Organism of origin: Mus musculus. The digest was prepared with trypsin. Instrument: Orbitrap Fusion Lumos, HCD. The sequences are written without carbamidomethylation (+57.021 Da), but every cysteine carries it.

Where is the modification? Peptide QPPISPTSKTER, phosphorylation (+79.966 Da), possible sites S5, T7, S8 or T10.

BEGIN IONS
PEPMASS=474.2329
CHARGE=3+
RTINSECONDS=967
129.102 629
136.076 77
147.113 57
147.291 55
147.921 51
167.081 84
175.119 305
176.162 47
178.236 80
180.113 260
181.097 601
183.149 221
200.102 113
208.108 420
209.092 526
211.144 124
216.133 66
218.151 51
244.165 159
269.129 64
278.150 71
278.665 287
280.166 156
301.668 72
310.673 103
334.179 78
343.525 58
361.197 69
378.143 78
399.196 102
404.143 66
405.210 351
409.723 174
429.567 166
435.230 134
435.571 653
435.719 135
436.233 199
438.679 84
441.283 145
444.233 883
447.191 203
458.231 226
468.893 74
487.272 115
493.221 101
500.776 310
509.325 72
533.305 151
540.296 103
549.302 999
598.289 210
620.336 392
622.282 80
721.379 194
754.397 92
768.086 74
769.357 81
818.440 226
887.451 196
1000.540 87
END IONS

What is seen for y7++ at 409.723, y6 at 721.379 and y7 at 818.440 fits S5 and does not fit T7. The signal assigned to y5++ at 310.673, y7++ at 409.723 and y7 at 818.440 is compatible with S5 and not with S8. The observation of y3 at 405.210, y7++ at 409.723 and y7 at 818.440 is consistent with S5 and inconsistent with T10. QPPIS[+79.9663]PTSKTER, modified at S5.

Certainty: 99%
Matched peaks: {"175.119": "y1", "183.149": "internal PI-CO", "208.108": "b2-H2O", "209.092": "b2-NH3", "211.144": "internal PI", "216.133": "internal SK", "301.668": "y5-H2O++", "310.673": "y5++", "361.197": "y6++", "378.143": "internal PIS[+79.9663]", "399.196": "y10+++", "405.210": "y3", "409.723": "y7++", "444.233": "y8-H3PO4++", "493.221": "y8++", "500.776": "y9-H3PO4++", "533.305": "y4", "549.302": "y10-H3PO4++", "598.289": "y10++", "620.336": "y5", "721.379": "y6", "818.440": "y7", "887.451": "y8-H3PO4", "1000.540": "y9-H3PO4"}